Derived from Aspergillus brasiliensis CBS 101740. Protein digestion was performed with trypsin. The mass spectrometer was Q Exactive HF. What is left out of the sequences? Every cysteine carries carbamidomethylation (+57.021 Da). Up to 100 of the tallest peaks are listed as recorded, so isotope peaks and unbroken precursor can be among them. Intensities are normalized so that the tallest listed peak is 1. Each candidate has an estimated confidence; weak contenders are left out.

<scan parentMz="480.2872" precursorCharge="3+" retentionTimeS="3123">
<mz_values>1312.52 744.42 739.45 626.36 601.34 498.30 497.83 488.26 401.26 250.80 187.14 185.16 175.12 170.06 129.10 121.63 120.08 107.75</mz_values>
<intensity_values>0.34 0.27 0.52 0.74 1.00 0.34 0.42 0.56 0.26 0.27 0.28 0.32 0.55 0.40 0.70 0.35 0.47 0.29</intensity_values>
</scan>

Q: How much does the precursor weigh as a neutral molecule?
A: The m/z less the proton mass (1.00728), all multiplied by 3, is 1437.840 Da.

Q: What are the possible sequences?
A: LRLDQLVIQQGR
Chance of being right: 0.99

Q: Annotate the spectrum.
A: 175.12 (y1); 488.26 (y4); 601.34 (y5); 498.30 (b4); 626.36 (b5)

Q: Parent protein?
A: Uncharacterized protein (ASPBRDRAFT_39781, A0A1L9USK6), residues 643 to 654.